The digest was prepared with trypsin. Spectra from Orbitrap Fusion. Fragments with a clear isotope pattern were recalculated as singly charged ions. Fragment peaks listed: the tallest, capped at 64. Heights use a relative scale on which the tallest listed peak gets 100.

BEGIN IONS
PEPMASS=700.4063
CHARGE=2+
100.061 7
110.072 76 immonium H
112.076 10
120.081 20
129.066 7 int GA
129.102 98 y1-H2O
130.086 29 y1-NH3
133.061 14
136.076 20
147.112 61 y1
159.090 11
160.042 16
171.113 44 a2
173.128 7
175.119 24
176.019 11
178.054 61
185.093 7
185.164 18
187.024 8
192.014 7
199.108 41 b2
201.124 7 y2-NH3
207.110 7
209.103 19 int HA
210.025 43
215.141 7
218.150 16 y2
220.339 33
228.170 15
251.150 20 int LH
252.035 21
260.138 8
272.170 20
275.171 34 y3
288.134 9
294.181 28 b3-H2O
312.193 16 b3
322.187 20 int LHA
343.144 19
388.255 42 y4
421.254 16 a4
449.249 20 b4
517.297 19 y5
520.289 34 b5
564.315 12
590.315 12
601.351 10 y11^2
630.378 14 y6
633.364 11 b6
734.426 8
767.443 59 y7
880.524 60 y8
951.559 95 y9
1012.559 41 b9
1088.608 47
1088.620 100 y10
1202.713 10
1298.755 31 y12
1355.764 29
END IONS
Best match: TPLHALHLELGAK
Assignment confidence: 99%
Other candidates: none
Theoretical neutral mass: 1398.7983 Da | Error: -0.2 ppm | Explained intensity: 66% | Precursor neutral mass: 1398.798 Da | Stretches of unproven order: none